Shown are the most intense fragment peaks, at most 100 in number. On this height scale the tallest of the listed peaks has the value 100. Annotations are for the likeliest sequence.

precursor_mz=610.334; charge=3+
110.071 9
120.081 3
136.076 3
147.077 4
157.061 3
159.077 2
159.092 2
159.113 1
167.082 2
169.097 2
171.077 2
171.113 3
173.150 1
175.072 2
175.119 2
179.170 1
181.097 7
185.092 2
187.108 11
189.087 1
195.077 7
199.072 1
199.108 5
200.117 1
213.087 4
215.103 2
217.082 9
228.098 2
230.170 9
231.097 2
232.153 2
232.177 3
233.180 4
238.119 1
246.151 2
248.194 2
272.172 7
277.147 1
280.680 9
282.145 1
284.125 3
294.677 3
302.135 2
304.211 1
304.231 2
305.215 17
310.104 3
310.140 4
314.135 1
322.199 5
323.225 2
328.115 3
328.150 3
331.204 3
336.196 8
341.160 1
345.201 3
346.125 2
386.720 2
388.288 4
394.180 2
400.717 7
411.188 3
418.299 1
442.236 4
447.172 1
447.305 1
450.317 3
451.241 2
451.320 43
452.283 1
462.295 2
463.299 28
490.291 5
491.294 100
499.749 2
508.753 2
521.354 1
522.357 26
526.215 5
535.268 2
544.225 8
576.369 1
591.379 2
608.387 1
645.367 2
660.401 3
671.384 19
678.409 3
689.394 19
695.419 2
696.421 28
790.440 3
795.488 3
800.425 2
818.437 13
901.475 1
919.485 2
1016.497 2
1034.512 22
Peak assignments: b1 = 491.294; y1 = 451.320; y4 = 696.421; a1 = 463.299; y2 = 522.357; b6 = 1034.512; b3 = 689.394; b3-H2O = 671.384; cleaved tag = 305.215; b4 = 818.437; int(VS) = 187.108; int(TD) = 217.082; int(PTETD) = 544.225; int(PT-H2O) = 181.097; int(PT) = 199.108; int(SS-CO) = 147.077; int(TE-H2O) = 213.087; int(PTE-H2O) = 310.140; int(PT-CO) = 171.113; a4 = 790.440; int(SS-H2O) = 157.061; y4-H2O = 678.409; int(ETD-H2O) = 328.115; int(DVS-H2O) = 284.125; y5 = 795.488; int(PTE) = 328.150; int(TE) = 231.097; int(SS) = 175.072; y3-H2O = 591.379; int(SA) = 159.077; b5 = 919.485; int(DVS) = 302.135; int(DV) = 215.103; b4-H2O = 800.425; int(VS-H2O) = 169.097; b6-H2O = 1016.497; int(ETD) = 346.125; immonium W = 159.092; int(TD-CO) = 189.087; int(VS-CO) = 159.113; int(TD-H2O) = 199.072; b5-H2O = 901.475; int(TETD) = 447.172
Matches:
1) (+304.21)-WPTETDVSSAK(+304.21) (very strong)
Molecular formula: C69[13C]14H131N15[15N]4O26 | Explained intensity: 72% | Bonds covered: 8 of 10 | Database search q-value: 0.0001 | Protein's organism: Homo sapiens

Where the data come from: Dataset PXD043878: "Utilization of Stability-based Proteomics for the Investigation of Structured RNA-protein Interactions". The sample analysed here came from Homo sapiens. Sample conditions: strain: LNCaP; material: nuclear lysate. The peptides come from proteins digested with trypsin. Recorded with HCD fragmentation (instrument: Orbitrap Exploris 480).